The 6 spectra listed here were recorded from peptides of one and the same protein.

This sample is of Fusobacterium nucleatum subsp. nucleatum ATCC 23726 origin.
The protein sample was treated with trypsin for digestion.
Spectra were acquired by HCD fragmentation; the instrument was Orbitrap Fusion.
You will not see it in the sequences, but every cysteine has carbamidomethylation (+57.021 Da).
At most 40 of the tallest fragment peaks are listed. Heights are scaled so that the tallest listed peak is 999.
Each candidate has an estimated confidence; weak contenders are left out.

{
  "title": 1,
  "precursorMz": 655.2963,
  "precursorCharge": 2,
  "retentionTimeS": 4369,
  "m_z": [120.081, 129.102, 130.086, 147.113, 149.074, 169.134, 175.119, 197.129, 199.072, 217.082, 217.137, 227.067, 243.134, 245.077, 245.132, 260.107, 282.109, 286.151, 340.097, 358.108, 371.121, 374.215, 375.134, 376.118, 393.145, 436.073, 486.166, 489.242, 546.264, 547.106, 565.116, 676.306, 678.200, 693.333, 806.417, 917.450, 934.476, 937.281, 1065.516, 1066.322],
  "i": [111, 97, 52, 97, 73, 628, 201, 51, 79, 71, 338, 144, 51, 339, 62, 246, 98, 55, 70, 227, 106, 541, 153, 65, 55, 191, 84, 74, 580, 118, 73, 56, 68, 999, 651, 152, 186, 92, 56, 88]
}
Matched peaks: y(1) +R 175.119; y(3) +AQ 374.215; y(4) +D 489.242; y(5) +G 546.264; y(6) +F 693.333; y(7) +L 806.417; y(8) +Q 934.476; y(9) +M 1065.516; b(2) +ED 245.077; b(3) +M 376.118; y(2)-NH3 286.151; y(6)-NH3 676.306; y(8)-NH3 917.450; b(2)-H2O 227.067; b(3)-H2O 358.108; b(4)-H2O 486.166; a(2) 217.082; internal MQ 260.107; internal DMQ 375.134; imm. F 120.081
Proposed sequence: EDMQLFGDAQR (0.99)

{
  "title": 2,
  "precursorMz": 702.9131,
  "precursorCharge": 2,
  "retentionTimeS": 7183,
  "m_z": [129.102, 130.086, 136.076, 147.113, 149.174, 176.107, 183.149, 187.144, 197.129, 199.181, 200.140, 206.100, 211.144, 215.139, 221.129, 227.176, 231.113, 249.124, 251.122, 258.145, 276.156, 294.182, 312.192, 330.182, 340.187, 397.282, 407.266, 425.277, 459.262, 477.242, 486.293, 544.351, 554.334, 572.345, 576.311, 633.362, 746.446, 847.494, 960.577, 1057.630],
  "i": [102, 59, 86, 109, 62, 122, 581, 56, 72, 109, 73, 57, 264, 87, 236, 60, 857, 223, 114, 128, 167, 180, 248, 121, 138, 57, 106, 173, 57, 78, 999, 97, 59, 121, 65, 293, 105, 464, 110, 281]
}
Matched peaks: y(1) +K 147.113; y(2) +E 276.156; y(4) +PI 486.293; y(5) +F 633.362; y(6) +L 746.446; y(7) +T 847.494; y(8) +I 960.577; y(9) +P 1057.630; b(2) +FT 249.124; y(1)-H2O 129.102; y(1)-NH3 130.086; y(2)-H2O 258.145; b(2)-H2O 231.113; b(3)-H2O 330.182; a(2) 221.129; internal PI-CO 183.149; internal IT-CO 187.144; internal VP 197.129; internal PI 211.144; internal IT 215.139; internal PIT-H2O 294.182; internal PIT 312.192; internal PIE 340.187; internal PITL 425.277; internal TLFP 459.262; internal PITLF 572.345
Proposed sequence: FTVPITLFPIEK (0.99)

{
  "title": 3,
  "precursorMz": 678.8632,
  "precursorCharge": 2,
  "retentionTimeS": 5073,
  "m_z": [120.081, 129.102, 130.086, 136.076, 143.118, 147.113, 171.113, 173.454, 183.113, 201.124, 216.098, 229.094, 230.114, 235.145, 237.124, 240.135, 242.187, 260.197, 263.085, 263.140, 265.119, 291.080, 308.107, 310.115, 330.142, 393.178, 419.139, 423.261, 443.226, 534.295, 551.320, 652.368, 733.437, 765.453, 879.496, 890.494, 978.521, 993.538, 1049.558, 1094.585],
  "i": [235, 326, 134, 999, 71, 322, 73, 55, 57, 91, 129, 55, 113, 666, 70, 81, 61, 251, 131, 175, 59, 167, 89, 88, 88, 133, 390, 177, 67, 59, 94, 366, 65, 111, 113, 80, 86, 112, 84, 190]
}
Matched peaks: y(1) +K 147.113; y(2) +L 260.197; y(3) +Y 423.261; y(4) +Q 551.320; y(5) +T 652.368; y(6) +I 765.453; y(7) +N 879.496; y(8) +N 993.538; y(9) +T 1094.585; b(2) +VY 263.140; y(1)-H2O 129.102; y(1)-NH3 130.086; y(2)-H2O 242.187; y(4)-NH3 534.295; a(2) 235.145; internal TN 216.098; internal NN 229.094; internal TQ 230.114; internal YT-CO 237.124; internal YT 265.119; internal TNN 330.142; internal TQY 393.178; internal TNNI 443.226; imm. Y 136.076
Proposed sequence: VYTNNITQYLK (0.99)
Likely co-fragmented peptide: DGHANMGGILAFR, 2+, precursor 679.84. Ions: b(3) 310.115; y(7) 733.437; y(9) 978.521; y(10) 1049.558

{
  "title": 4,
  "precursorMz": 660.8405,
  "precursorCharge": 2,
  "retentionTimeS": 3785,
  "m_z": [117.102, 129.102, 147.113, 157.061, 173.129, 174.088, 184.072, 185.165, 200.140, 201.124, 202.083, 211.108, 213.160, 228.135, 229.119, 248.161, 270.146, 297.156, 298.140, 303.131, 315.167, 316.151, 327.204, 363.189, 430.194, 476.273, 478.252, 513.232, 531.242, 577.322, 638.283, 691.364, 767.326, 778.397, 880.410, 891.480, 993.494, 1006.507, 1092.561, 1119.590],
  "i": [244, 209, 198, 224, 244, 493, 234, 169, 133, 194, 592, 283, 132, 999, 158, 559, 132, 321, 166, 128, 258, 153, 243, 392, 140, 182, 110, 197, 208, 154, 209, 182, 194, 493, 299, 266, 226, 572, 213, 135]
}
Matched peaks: y(1) +K 147.113; y(2) +T 248.161; y(3) +D 363.189; y(4) +I 476.273; y(5) +T 577.322; y(6) +N 691.364; y(7) +S 778.397; y(8) +L 891.480; y(9) +D 1006.507; y(10) +I 1119.590; b(2) +NS 202.083; b(3) +I 315.167; b(4) +D 430.194; y(1)-H2O 129.102; b(2)-H2O 184.072; b(3)-H2O 297.156; b(3)-NH3 298.140; a(2) 174.088; internal SI-CO 173.129; internal SI 201.124; internal ID 229.119; internal SNT 303.131; internal SID 316.151
Proposed sequence: NSIDLSNTIDTK (0.90)

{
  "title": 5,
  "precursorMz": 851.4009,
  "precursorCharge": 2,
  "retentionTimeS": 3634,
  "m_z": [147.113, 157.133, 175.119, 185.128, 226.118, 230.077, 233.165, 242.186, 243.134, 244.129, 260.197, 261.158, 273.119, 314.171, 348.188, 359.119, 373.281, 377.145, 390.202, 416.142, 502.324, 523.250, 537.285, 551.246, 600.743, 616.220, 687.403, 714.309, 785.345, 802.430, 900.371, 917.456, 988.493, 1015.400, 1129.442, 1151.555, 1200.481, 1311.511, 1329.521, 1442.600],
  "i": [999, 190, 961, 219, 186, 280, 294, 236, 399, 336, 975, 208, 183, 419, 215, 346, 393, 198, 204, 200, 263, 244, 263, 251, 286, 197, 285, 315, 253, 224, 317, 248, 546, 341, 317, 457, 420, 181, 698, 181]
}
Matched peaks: y(1) +K 147.113; y(2) +L 260.197; y(3) +I 373.281; y(4) +E 502.324; y(6) +NA 687.403; y(7) +D 802.430; y(8) +D 917.456; y(9) +A 988.493; y(10) +Y 1151.555; b(2) +KD 244.129; b(5) +GSY 551.246; b(6) +Y 714.309; b(7) +A 785.345; b(8) +D 900.371; b(9) +D 1015.400; b(10) +N 1129.442; b(11) +A 1200.481; b(11) 2+ 600.743; b(12) +E 1329.521; b(13) +I 1442.600; y(2)-H2O 242.186; b(2)-H2O 226.118; b(12)-H2O 1311.511; a(5) 523.250; internal DN 230.077; internal EI 243.134; internal AEI 314.171; internal ADDN 416.142
Proposed sequence: KDGSYYADDNAEILK (0.99)

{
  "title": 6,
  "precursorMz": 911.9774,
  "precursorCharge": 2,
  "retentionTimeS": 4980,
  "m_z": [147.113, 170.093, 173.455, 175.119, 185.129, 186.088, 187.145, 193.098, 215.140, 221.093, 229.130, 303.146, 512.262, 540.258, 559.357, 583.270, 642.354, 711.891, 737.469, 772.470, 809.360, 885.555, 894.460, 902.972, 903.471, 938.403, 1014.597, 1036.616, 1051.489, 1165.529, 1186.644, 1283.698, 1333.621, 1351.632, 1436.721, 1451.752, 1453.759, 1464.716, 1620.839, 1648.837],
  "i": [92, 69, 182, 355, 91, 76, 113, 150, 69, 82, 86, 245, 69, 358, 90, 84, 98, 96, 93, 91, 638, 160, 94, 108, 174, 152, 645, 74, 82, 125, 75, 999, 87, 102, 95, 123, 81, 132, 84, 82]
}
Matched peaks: y(1) +R 175.119; y(5) 559.357; y(7) +NV 772.470; y(8) +I 885.555; y(9) +E 1014.597; y(11) +GD 1186.644; y(12) +P 1283.698; y(12) 2+ 642.354; b(2) +GY 221.093; b(4) +YR 540.258; b(7) +PGD 809.360; b(8) +E 938.403; b(9) +I 1051.489; b(10) +N 1165.529; b(10) 2+ 583.270; b(12) +VS 1351.632; b(13) +L 1464.716; b(15) +IA 1648.837; y(2)-NH3 229.130; y(13)-NH3 2+ 711.891; b(12)-H2O 1333.621; a(2) 193.098; a(4) 512.262; a(13) 1436.721; a(15) 1620.839; precursor-H2O 2+ 902.972; precursor-NH3 2+ 903.471; internal IA 185.129
Proposed sequence: GYYRPGDEINVSLIAR (0.99)

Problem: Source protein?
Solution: Alpha-2-macroglobulin family protein (HMPREF0397_0223, D5RAI8).